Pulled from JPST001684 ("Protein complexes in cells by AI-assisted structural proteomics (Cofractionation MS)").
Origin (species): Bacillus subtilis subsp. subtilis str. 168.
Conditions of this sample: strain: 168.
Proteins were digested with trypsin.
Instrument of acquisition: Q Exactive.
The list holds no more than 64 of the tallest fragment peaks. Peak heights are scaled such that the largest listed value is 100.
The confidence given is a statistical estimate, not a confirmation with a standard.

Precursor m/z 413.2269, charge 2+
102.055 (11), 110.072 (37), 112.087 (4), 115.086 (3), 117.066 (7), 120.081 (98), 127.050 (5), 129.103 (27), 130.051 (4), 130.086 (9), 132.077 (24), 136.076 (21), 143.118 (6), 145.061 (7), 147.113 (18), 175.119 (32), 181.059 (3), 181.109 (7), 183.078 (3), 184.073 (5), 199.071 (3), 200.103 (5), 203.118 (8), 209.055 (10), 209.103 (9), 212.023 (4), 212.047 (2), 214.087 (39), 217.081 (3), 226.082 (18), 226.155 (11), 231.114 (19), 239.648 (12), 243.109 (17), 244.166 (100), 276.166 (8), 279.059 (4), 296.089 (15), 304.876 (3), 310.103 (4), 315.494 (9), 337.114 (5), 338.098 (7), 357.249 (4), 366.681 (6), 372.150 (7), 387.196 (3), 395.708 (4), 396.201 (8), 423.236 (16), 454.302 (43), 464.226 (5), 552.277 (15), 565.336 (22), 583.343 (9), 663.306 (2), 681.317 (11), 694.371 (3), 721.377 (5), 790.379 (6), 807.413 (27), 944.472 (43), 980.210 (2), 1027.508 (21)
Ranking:
1. NQEPLPK [99%]
PTMs: none
Elemental formula: C36H60N10O12
Calculated monoisotopic mass: 824.4392 Da
Precursor mass error: +0.0 ppm
Species: Bacillus subtilis
Observed mass: 824.439 Da
Stretches of unproven order: N1-Q2
What each peak is: imm E = 102.055, y1-H2O = 129.103, y1-NH3 = 130.086, y1 = 147.113, b2-NH3 = 226.082, y2-H2O = 226.155, b2 = 243.109, y2 = 244.166, y3 = 357.249, b3 = 372.150, y4 = 454.302, y5-H2O = 565.336, y5 = 583.343, y6-NH3 = 694.371